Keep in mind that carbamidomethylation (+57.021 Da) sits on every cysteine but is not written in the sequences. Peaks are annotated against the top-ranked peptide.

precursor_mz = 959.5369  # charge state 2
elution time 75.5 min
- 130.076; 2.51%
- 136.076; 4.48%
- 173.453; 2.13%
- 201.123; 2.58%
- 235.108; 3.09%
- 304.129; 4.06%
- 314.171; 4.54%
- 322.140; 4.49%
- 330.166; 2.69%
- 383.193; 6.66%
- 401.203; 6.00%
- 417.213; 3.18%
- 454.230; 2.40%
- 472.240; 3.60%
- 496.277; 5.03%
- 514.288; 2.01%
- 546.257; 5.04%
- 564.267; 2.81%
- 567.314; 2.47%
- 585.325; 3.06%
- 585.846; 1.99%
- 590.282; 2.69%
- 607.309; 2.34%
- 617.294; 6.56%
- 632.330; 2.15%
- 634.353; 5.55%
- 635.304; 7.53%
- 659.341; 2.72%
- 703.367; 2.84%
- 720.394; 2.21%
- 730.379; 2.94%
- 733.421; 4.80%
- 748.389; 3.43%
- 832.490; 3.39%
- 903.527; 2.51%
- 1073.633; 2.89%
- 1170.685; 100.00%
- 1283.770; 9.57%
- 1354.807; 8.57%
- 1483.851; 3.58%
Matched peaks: 634.353 y6 | 733.421 y7 | 832.490 y8 | 903.527 y9 | 1073.633 y11 | 1170.685 y12 | 585.846 y12++ | 1283.770 y13 | 1354.807 y14 | 1483.851 y15 | 235.108 b2 | 322.140 b3 | 564.267 b5 | 635.304 b6 | 748.389 b7 | 304.129 b3-H2O | 417.213 b4-H2O | 546.257 b5-H2O | 617.294 b6-H2O | 730.379 b7-H2O | 607.309 a6 | 720.394 a7 | 201.123 internal SL | 314.171 internal LEA | 330.166 internal SLE | 401.203 internal ASLE | 136.076 imm Y
Putative peptide: YASLEALPLGAVVGTTSLR
Probability correct: 99%
Modified residues: none | Formula: C86H144N22O27 | Monoisotopic mass: 1917.0571 Da | Precursor error: +1.1 ppm | Explained intensity: 84% | Protein match: Porphobilinogen deaminase (hemC, A0AA86ANS8) | Residues: 111-129 | Stretches of unproven order: Y1-A2, L9-G10, G14-R19

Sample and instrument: Species in the dataset: Sulfurospirillum multivorans and Sulfurospirillum cavolei NBRC 109482. Recorded for this sample: material: cells; extract: crude extract, short SDS gel cleanup. Proteins were proteolysed with trypsin. Mass spectrometer: Orbitrap Fusion. Fragmentation method: HCD.